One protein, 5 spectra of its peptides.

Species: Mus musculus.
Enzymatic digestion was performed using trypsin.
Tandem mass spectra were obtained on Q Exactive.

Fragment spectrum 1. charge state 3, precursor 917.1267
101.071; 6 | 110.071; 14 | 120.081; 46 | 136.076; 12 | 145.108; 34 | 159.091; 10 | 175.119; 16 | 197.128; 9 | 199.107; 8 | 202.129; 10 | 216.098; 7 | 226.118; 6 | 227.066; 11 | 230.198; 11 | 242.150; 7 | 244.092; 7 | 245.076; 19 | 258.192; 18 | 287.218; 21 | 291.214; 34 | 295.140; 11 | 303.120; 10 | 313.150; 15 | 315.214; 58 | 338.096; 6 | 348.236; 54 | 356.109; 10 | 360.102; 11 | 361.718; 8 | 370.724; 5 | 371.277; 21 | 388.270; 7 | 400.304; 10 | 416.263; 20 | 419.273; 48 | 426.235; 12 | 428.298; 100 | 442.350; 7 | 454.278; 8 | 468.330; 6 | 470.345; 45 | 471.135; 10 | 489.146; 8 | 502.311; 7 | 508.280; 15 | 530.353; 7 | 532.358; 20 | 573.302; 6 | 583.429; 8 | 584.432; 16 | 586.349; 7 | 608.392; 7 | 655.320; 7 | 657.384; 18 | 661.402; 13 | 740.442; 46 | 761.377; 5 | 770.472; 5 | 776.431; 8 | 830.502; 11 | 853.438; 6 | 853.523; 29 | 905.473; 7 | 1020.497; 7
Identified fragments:
- y1+, 291.214
- y2+, 348.236
- y3+, 419.273
- y4+, 532.358
- y5+, 661.402
- y6+, 776.431
- y7+, 905.473
- y8+, 1020.497
- b1+, 202.129
- b2+, 315.214
- b3+, 428.298
- b6+, 740.442
- b7+, 853.523
- b5-H2O+, 608.392
- a2+, 287.218
- a3+, 400.304
- internal PT, 199.107
- internal TN, 216.098
- internal DE-H2O, 227.066
- internal LQ, 242.150
- internal QD, 244.092
- internal DE, 245.076
- internal PTN-H2O, 295.140
- internal PTN, 313.150
- internal DED, 360.102
- internal IPTN, 426.235
- internal DEDE, 489.146
- internal PTNLF, 573.302
- Imm-Q, 101.071
- Imm-F, 120.081
- intact tag, 145.108
Best candidate: (itraq4)-GIIPTNLFLQDEDEDEDELAGK(itraq4), almost certain, 99%

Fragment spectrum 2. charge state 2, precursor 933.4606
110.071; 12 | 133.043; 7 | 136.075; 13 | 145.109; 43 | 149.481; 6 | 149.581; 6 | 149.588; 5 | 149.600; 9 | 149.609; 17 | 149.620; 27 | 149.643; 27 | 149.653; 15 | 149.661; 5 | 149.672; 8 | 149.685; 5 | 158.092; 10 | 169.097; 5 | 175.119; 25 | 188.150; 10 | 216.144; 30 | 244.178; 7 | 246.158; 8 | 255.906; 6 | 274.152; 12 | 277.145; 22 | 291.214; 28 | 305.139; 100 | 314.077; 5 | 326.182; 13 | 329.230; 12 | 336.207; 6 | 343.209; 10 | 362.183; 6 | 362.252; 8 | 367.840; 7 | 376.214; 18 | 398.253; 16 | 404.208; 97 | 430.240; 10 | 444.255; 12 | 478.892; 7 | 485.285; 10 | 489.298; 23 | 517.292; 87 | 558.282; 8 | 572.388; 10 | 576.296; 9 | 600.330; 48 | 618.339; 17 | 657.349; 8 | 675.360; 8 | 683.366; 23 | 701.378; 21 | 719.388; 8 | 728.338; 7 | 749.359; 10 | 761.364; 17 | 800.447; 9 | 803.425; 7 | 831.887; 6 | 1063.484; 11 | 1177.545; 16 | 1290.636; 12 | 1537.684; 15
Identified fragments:
- y1+, 175.119
- y2+, 246.158
- y3+, 343.209
- y4+, 430.240
- y9+, 1063.484
- y10+, 1177.545
- y11+, 1290.636
- y13+, 1537.684
- b1+, 216.144
- b2+, 329.230
- b4+, 576.296
- b6+, 803.425
- y1-NH3+, 158.092
- y3-NH3+, 326.182
- b3-H2O+, 398.253
- b4-H2O+, 558.282
- a1+, 188.150
- Imm-C(cam), 133.043
- intact tag, 145.109
Best candidate: (itraq4)-AISC(cam)LNC(cam)MTQLSPAR, almost certain, 99%

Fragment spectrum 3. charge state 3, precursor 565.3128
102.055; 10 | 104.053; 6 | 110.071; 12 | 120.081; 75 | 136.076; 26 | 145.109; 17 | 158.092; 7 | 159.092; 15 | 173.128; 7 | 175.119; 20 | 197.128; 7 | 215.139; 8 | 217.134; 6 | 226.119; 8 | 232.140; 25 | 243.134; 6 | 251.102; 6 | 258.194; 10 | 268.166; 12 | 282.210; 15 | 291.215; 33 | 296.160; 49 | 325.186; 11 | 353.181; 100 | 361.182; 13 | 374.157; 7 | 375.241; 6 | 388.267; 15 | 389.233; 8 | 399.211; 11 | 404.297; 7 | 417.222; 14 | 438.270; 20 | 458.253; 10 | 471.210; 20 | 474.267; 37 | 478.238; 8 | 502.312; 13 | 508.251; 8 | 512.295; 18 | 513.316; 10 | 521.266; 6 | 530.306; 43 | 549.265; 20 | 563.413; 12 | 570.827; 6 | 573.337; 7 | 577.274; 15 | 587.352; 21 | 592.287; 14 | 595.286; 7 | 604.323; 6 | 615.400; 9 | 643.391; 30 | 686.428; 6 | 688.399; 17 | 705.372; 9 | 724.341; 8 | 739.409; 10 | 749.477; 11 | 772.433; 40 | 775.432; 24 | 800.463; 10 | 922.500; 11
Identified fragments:
- y1+, 175.119
- y2+, 232.140
- y3+, 361.182
- y4+, 474.267
- y5+, 587.352
- y6+, 688.399
- y7+, 775.432
- y8+, 922.500
- b3+, 417.222
- b4+, 530.306
- b5+, 643.391
- b6+, 772.433
- y1-NH3+, 158.092
- b3-H2O+, 399.211
- b4-H2O+, 512.295
- a4+, 502.312
- Imm-E, 102.055
- Imm-F, 120.081
- intact tag, 145.109
Best candidate: (itraq4)-QGSLIEFSTILEGR, almost certain, 99%

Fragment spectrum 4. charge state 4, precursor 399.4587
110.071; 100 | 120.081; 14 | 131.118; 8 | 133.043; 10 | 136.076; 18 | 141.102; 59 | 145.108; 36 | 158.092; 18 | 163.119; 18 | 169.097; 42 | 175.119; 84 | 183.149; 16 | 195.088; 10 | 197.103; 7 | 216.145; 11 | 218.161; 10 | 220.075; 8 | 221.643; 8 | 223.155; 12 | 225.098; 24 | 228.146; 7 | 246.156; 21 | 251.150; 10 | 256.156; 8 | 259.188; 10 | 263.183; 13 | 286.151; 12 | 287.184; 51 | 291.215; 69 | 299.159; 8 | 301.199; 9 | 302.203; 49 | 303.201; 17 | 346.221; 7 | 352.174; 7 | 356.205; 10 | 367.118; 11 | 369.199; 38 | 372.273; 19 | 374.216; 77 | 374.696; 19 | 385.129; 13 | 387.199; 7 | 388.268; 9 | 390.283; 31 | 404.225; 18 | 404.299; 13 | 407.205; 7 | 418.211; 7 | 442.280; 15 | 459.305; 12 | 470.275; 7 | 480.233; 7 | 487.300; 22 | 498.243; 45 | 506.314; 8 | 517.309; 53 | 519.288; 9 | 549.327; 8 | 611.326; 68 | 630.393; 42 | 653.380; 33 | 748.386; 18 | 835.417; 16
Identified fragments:
- y1+, 175.119
- y3+, 369.199
- y4+, 498.243
- y5+, 611.326
- y6+, 748.386
- y6++, 374.696
- y7+, 835.417
- y7++, 418.211
- b1+, 246.156
- b2+, 374.216
- b3+, 487.300
- y1-NH3+, 158.092
- y3-NH3+, 352.174
- y4-H2O+, 480.233
- b2-H2O+, 356.205
- b3-NH3+, 470.275
- a1+, 218.161
- a2+, 346.221
- a3+, 459.305
- internal GH, 195.088
- internal SH-CO, 197.103
- internal HL-CO, 223.155
- internal SH, 225.098
- internal HL, 251.150
- internal C(cam)SH-H2O, 367.118
- internal C(cam)SH, 385.129
- Imm-H, 110.071
- Imm-C(cam), 133.043
- intact tag, 145.108
Best candidate: (itraq4)-TQILC(cam)SHLEGHR, highly likely, 90%

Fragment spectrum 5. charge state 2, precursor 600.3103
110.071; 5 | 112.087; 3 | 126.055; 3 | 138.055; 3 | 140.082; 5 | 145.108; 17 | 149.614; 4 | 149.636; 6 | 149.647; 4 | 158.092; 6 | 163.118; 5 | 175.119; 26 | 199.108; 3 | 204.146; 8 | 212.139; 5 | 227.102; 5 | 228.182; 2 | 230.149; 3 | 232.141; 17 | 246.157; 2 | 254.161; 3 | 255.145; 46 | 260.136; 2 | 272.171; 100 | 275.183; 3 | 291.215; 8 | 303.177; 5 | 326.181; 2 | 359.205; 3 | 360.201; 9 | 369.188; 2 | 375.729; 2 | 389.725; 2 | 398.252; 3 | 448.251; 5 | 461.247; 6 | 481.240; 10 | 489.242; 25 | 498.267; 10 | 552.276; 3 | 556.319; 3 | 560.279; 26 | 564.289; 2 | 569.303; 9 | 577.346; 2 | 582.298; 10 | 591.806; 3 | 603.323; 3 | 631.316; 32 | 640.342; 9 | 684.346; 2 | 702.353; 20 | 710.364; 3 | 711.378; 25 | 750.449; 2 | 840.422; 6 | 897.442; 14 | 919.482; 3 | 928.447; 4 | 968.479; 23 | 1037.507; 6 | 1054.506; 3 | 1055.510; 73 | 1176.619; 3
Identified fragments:
- y1+, 175.119
- y2+, 272.171
- y4+, 498.267
- y5+, 569.303
- y6+, 640.342
- y7+, 711.378
- y8+, 840.422
- y9+, 897.442
- y10+, 968.479
- b1+, 232.141
- b2+, 303.177
- b3+, 360.201
- b4+, 489.242
- b5+, 560.279
- b6+, 631.316
- b7+, 702.353
- b9+, 928.447
- y1-NH3+, 158.092
- y2-H2O+, 254.161
- y2-NH3+, 255.145
- y4-NH3+, 481.240
- y5-NH3+, 552.276
- b7-H2O+, 684.346
- a1+, 204.146
- a2+, 275.183
- a4+, 461.247
- a6+, 603.323
- internal PE-CO, 199.108
- internal PE, 227.102
- Imm-R-NH3, 112.087
- intact tag, 145.108
Best candidate: (itraq4)-SAGEAAAPEPR, almost certain, 99%

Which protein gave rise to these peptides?
Wolframin (Wfs1, P56695).

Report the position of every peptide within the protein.
SAGEAAAPEPR (55-65), GIIPTNLFLQDEDEDEDELAGK (258-279), TQILCSHLEGHR (688-699), QGSLIEFSTILEGR (819-832), AISCLNCMTQLSPAR (844-858).

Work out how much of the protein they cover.
They account for 74 of the protein's 890 residues (8%).